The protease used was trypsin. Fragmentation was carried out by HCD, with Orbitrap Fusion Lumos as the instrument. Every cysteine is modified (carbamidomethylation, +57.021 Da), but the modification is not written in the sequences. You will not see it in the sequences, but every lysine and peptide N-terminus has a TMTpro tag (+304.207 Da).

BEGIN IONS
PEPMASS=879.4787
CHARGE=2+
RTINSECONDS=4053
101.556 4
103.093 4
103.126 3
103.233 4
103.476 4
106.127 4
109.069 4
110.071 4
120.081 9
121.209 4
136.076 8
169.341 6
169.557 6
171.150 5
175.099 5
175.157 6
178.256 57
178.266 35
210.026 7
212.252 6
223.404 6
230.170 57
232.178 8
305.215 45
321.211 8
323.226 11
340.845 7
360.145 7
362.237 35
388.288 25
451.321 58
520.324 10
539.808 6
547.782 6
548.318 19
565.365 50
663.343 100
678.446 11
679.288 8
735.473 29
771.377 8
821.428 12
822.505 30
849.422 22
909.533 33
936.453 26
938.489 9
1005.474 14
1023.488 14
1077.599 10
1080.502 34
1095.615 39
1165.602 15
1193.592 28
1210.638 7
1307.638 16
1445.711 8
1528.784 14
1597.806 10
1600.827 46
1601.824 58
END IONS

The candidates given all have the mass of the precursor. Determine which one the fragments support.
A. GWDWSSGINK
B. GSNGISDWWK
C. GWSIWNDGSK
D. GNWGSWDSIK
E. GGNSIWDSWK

Answer: A, GWDWSSGINK.

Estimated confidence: 0.99
Ions assigned:
305.215	cleaved tag
362.237	b1
451.321	y1
520.324	a2
548.318	b2
565.365	y2
663.343	b3
678.446	y3
735.473	y4
821.428	a4
822.505	y5
849.422	b4
909.533	y6
936.453	b5
1005.474	b6-H2O
1023.488	b6
1077.599	y7-H2O
1080.502	b7
1095.615	y7
1165.602	a8
1193.592	b8
1210.638	y8
1307.638	b9